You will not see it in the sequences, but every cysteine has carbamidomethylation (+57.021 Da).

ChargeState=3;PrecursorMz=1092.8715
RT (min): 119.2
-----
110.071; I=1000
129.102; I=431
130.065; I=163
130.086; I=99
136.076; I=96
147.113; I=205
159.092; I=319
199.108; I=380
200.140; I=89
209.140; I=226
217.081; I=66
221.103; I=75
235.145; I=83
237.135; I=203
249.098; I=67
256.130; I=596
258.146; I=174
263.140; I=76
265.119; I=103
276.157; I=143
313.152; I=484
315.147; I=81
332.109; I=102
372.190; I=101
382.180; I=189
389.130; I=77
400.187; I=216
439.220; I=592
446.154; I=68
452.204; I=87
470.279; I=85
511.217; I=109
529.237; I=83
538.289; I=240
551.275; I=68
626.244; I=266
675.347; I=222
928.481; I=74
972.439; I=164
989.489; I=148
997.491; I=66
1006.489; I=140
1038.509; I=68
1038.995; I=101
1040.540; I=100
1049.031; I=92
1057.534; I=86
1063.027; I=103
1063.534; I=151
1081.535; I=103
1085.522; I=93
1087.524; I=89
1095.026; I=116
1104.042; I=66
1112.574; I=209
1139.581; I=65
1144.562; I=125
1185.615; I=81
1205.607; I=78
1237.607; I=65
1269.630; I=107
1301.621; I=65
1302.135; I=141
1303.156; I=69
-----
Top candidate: (fo)-LGGGSEDAKEIM(ox)QHRFFAGIVWQHVYEK
Confidence: good
Theoretical neutral mass: 3275.5822 Da
Intensity explained: 75%
Backbone bonds with an ion: 14 of 27
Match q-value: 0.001
Source protein: RAC-alpha serine/threonine-protein kinase (AKT1, P31749)
Residues: 392-419
Protein's organism: Homo sapiens
Peak annotations:
- immonium H, 110.071
- y1-H2O, 129.102
- y1-NH3, 130.086
- immonium Y, 136.076
- y1, 147.113
- immonium W, 159.092
- b2, 199.108
- AK internal, 200.140
- HV-CO internal, 209.140
- SE internal, 217.081
- VY-CO internal, 235.145
- HV internal, 237.135
- b3, 256.130
- y2-H2O, 258.146
- VY internal, 263.140
- y2, 276.157
- b4, 313.152
- WQ internal, 315.147
- SED internal, 332.109
- a5, 372.190
- b5-H2O, 382.180
- GSED internal, 389.130
- b5, 400.187
- y3, 439.220
- WQH internal, 452.204
- b6-H2O, 511.217
- y4, 538.289
- VWQH internal, 551.275
- b7-H2O, 626.244
- y5, 675.347
- b10, 972.439
- y7, 989.489
- b11, 1085.522
- b20²⁺, 1095.026
- b21²⁺, 1144.562
- b22²⁺, 1237.607
- b23²⁺, 1301.621

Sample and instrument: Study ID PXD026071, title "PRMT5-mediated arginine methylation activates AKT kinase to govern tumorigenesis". This one is from Homo sapiens. Conditions of this sample: strain: HEK293T; material: cells; genotype: HA-AKT1 overexpression; time: 48 h post transfection; extract: HA immunoprecipitation, AKT1 gel band. Digestion was done with trypsin. Data were collected with HCD fragmentation on Orbitrap Fusion Lumos.